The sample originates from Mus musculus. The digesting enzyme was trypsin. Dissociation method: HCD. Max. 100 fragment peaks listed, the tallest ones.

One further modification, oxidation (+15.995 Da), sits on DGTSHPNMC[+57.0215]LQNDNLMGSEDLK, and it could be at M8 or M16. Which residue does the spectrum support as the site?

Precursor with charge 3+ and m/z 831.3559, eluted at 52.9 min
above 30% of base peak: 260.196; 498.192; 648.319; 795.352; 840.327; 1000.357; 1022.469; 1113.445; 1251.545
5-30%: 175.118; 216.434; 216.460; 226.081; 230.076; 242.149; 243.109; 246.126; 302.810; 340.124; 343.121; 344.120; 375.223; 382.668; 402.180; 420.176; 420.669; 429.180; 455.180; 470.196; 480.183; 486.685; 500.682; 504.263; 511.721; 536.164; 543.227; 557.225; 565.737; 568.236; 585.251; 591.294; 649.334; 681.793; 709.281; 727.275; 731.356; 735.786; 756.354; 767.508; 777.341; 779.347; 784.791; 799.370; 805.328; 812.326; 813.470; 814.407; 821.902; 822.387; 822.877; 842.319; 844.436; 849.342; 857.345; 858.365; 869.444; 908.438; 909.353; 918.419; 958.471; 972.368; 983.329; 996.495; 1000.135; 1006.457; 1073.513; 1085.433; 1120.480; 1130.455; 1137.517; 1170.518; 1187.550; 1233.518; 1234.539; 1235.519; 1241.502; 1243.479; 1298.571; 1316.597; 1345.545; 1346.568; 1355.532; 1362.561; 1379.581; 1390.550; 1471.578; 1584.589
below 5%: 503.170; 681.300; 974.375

The peptide is DGTSHPNMC[+57.0215]LQNDNLM[+15.9949]GSEDLK, with the modification on M16. Fits M16, not M8: y7 at 795.352, b9 at 1000.357 and b10 at 1113.445.

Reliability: firm
Peak annotations: 230.076: int(ND) | 242.149: int(LQ) | 243.109: int(QN) | 260.196: y2 | 343.121: b4-18 | 344.120: int(NDN) | 375.223: y3 | 402.180: int(C[+57.0215]LQ) | 420.669: b8(2+) | 470.196: a5 | 480.183: b5-18 | 498.192: b5 | 500.682: b9(2+) | 503.170: int(PNMC[+57.0215]) | 504.263: y4 | 557.225: b10(2+) | 591.294: y5 | 648.319: y6 | 681.300: y12-18(2+) | 681.793: y12-17(2+) | 709.281: b7 | 727.275: b13-17(2+) | 731.356: y7-64 | 735.786: b13(2+) | 777.341: y7-18 | 795.352: y7 | 840.327: b8 | 844.436: y8-64 | 849.342: b15(2+) | 908.438: y8 | 972.368: a9 | 983.329: b9-17 | 1000.357: b9 | 1022.469: y9 | 1073.513: y10-64 | 1113.445: b10 | 1120.480: y10-17 | 1137.517: y10 | 1187.550: y11-64 | 1233.518: y11-18 | 1234.539: y11-17 | 1241.502: b11 | 1251.545: y11 | 1355.532: b12 | 1362.561: y12-17 | 1584.589: b14